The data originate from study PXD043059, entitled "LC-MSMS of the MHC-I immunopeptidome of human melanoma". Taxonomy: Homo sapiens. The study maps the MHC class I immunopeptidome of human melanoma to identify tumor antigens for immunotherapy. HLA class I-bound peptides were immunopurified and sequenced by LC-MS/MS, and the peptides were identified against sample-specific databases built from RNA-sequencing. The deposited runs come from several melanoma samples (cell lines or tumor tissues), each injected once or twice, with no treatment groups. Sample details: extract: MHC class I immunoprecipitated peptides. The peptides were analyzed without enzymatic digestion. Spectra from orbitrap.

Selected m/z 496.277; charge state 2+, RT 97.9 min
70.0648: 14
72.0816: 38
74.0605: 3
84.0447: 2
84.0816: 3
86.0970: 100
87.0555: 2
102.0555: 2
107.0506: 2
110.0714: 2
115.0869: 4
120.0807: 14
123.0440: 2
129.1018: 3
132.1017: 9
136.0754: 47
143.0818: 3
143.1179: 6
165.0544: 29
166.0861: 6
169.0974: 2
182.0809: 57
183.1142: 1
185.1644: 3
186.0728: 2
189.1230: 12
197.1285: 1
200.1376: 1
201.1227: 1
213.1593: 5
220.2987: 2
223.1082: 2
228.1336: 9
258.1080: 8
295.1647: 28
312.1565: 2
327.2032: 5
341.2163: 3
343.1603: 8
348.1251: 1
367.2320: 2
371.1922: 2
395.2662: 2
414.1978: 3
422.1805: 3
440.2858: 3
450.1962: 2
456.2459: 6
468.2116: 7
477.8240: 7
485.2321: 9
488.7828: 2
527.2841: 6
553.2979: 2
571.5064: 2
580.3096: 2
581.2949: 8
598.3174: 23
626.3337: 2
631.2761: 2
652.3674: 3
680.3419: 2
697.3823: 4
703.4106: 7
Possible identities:
- AADLNLVLY 99%
Modifications: none | Bond coverage: 7 of 8 | Observed mass: 990.539 Da | Residues whose order the peaks leave open: none
Assigned peaks:
immonium L/I 86.0970
y1 182.0809
immonium Y 136.0754
immonium V 72.0816
y2 295.1647
b6 598.3174
b5 485.2321
internal LN 228.1336
b6-NH3 581.2949
internal DLN 343.1603
b3 258.1080
b5-NH3 468.2116
internal DLNL 456.2459
internal NLV 327.2032
internal LV 213.1593
a2 115.0869
b7 697.3823
internal LNL 341.2163
internal LV-CO 185.1644
internal ADLN 414.1978
internal LNLV 440.2858
b2 143.0818
b6-H2O 580.3096
immonium N 87.0555
b4 371.1922
internal LN-CO 200.1376